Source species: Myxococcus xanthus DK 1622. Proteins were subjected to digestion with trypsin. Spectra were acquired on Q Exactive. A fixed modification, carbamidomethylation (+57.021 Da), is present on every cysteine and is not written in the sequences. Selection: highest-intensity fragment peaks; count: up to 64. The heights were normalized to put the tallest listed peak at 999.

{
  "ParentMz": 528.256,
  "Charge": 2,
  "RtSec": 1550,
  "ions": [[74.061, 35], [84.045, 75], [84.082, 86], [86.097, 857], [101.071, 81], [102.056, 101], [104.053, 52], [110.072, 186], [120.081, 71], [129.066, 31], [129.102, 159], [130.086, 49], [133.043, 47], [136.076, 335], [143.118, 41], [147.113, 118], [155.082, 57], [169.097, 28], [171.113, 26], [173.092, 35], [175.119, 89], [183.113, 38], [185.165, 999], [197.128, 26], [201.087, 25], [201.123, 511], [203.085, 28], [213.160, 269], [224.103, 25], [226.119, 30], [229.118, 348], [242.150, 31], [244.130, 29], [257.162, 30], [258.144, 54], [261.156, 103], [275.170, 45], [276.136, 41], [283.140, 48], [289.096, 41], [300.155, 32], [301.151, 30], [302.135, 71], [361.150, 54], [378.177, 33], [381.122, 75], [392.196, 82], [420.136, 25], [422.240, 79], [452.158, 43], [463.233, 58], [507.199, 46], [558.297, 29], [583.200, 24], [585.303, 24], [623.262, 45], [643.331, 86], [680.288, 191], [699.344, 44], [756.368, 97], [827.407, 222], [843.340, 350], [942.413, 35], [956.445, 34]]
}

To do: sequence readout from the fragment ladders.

Precursor m/z 528.256, charge 2+, neutral mass 1054.497 Da.

Take water plus a proton (19.018) as the start and read the y series from the C-terminus:
y1 147.113: +128.095 = K
y2 261.156: +114.043 = N
y3 392.196: +131.040 = M
y4 463.233: +71.037 = A
y5 623.262: +160.029 = C(+57.02)
y6 680.288: +57.026 = G
y8 942.413: +262.125 = a gap that may be V + Y (this step gives no order)
From the end of the y ladder to the whole peptide (MH+): 113.09 = L/I

Together the steps give L[262.125]GCAMNK, with each open stretch written as its mass. Any L could be I.

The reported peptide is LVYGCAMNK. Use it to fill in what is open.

262.125 Da is VY, whose residues add up to 262.132.
The peptide's calculated mass is 1054.494 Da.

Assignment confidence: confident
Fragment annotation:
- 185.165: a2
- 86.097: immonium L/I
- 136.076: immonium Y
- 213.160: b2
- 680.288: y6
- 129.102: y1-18
- 147.113: y1
- 261.156: y2
- 84.082: immonium K-17
- 392.196: y3
- 381.122: internal YGC
- 463.233: y4
- 104.053: immonium M
- 130.086: y1-17
- 133.043: immonium C(cam)
- 623.262: y5
- 452.158: internal YGCA
- 289.096: internal GCA
- 942.413: y8
- 244.130: y2-17
- 203.085: internal AM
- 420.136: internal GCAM
Looks chimeric with: VEAGGGYFQK, 2+, precursor 528.26. Ions: b2 229.118, y2 275.170, b3 300.155, y3 422.240, y4 585.303, y6 699.344, y7 756.368, y8 827.407, y9 956.445